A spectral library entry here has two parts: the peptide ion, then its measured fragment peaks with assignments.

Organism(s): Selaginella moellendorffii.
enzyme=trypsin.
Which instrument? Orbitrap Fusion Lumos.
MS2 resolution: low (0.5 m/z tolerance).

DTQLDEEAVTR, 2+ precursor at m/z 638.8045
- 276.4 ... 220 y2
- 345.2 ... 149 b3
- 375.4 ... 97 y3
- 446.4 ... 178 y4
- 458.3 ... 218 b4
- 516.6 ... 167
- 517.6 ... 117
- 526.0 ... 95
- 531.0 ... 465 y9^2
- 573.4 ... 129 b5
- 575.4 ... 195 y5
- 585.2 ... 114
- 587.0 ... 95
- 588.9 ... 104
- 601.9 ... 130
- 603.3 ... 95
- 607.5 ... 150
- 609.3 ... 142
- 610.9 ... 113
- 612.2 ... 176
- 616.9 ... 194
- 619.6 ... 121
- 620.7 ... 350
- 621.5 ... 377
- 622.7 ... 154
- 626.7 ... 158
- 628.1 ... 229
- 629.7 ... 999 precursor-18^2
- 630.5 ... 465
- 704.5 ... 164 y6
- 775.3 ... 105
- 819.6 ... 646 y7
- 820.5 ... 390 y7+i
- 831.6 ... 206 b7
- 902.5 ... 224 b8
- 932.7 ... 428 y8
- 933.7 ... 191 y8+i
- 984.6 ... 96 b9-17
- 1001.7 ... 348 b9
- 1002.6 ... 102 b9+i
Assignment confidence: 99%